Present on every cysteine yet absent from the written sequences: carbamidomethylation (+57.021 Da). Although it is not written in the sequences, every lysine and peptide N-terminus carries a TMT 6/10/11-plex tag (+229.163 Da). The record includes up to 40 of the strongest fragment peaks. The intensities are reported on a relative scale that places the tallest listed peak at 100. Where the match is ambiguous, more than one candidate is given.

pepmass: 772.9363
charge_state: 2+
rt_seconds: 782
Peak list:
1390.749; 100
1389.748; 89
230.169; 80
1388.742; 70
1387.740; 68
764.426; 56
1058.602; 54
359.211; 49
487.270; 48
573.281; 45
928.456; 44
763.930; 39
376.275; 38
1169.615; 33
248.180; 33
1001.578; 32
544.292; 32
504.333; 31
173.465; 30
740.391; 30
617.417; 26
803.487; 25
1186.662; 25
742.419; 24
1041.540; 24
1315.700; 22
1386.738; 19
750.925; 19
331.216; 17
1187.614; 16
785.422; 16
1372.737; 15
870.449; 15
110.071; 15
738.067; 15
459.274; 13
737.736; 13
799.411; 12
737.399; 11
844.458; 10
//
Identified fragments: [(376.28, "y_1"), (504.33, "y_2"), (617.42, "y_3"), (803.49, "y_5"), (1001.58, "y_7"), (1058.60, "y_8"), (1186.66, "y_9"), (359.21, "b_1"), (487.27, "b_2"), (544.29, "b_3"), (799.41, "b_6"), (928.46, "b_7"), (1041.54, "b_8"), (331.22, "a_1"), (459.27, "a_2"), (763.93, "p-H2O++"), (764.43, "p-NH3++"), (230.17, "intact tag")]
Peptide: EQGPTGEIQK
Certainty: very high
Lower-ranked matches: none found
Modified residues: only the fixed ones
Molecular formula: C61[13C]8H115N15[15N]2O22
Explained intensity: 48%
Bonds covered: 8 of 9
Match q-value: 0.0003
Source protein: Putative chromatin structure-remodeling complex protein (CTHT_0044130, G0S909)
Location: 722-731
Order taken from the database: P4-T5

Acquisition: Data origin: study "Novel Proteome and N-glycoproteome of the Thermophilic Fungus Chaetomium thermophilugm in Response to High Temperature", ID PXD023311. Sampled organism(s): Thermochaetoides thermophila. Sample details: strain: CGMCC 3.17990; material: mycelium; medium: CCM medium; time: 3 days growth; temperature: 30, 50 and 55 °C mixed in one TMT set; fraction: 7. Proteolysis was carried out with trypsin. Instrument = Q Exactive Plus; fragmentation = HCD.